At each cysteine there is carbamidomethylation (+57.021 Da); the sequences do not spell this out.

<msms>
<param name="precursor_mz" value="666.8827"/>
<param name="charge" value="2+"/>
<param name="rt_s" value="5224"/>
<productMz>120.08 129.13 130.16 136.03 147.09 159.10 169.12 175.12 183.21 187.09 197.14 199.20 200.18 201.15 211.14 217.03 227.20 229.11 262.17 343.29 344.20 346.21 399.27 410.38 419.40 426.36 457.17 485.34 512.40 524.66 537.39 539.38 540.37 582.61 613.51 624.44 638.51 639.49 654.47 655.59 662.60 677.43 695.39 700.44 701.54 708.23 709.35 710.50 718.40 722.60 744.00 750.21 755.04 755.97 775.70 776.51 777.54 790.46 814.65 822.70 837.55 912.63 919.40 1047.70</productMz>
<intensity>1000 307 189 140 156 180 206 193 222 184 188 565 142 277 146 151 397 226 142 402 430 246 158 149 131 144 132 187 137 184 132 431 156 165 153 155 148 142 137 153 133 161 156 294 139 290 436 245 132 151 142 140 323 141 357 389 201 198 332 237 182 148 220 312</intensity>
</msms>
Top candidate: ESFFIAVPVPVK (0.99)
Elemental formula: C66H101N13O16
Calculated mass: 1331.7489 Da
Error: +1.4 ppm
Intensity explained: 41%
Cleavages seen: 8 of 11
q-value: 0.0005
From protein: Uncharacterized protein (TGME49_258450, S8GC07)
Position in protein: 1507-1518
Taxon: Toxoplasma gondii
Order not fixed by the main ion series: E1-S2, P8-V9, P10-V11
Peak labels: 120.08 (imm. F) | 129.13 (y1-H2O) | 147.09 (y1) | 199.20 (b2-H2O) | 217.03 (b2) | 229.11 (y2-NH3) | 343.29 (y3) | 346.21 (b3-H2O) | 485.34 (y9^2+) | 539.38 (y5) | 540.37 (y5 13C) | 624.44 (b5) | 638.51 (y6) | 677.43 (b6-H2O) | 695.39 (b6) | 709.35 (y7) | 710.50 (y7 13C) | 776.51 (b7-H2O) | 777.54 (b7-H2O 13C) | 822.70 (y8)

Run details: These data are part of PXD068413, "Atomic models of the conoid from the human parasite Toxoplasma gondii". The sample was prepared from Toxoplasma gondii. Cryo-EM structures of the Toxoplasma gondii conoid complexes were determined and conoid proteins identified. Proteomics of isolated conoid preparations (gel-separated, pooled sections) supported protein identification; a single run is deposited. The protein sample was treated with trypsin for digestion. Note that the instrument was Orbitrap Eclipse. MS2 resolution: low (0.5 m/z tolerance).